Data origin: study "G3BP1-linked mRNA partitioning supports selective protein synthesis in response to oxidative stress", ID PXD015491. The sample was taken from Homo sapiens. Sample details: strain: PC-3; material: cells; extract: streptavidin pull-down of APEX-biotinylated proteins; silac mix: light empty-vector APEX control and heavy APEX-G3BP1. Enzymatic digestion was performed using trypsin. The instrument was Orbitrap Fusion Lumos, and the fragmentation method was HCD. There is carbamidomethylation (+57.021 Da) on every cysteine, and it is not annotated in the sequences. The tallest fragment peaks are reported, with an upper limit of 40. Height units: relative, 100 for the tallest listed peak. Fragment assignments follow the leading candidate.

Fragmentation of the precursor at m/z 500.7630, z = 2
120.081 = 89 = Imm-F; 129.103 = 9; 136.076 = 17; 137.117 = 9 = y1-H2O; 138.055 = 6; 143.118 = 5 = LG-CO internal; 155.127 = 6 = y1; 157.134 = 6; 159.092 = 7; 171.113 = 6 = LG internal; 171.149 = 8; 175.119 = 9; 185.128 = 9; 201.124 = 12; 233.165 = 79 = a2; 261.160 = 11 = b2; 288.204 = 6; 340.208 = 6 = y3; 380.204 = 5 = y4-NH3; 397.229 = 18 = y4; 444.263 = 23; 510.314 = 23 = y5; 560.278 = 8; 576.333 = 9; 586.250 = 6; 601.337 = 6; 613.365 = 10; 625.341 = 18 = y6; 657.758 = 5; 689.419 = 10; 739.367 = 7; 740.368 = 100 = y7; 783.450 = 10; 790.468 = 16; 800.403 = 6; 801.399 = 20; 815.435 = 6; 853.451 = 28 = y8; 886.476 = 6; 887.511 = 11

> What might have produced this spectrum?
FLDDLGNAK[Label:13C(6)15N(2)]
Assignment confidence: near certain

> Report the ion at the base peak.
m/z 740.368 is y7: the last 7 residues (DDLGNAK), charge 1+.

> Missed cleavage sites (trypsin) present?
None present.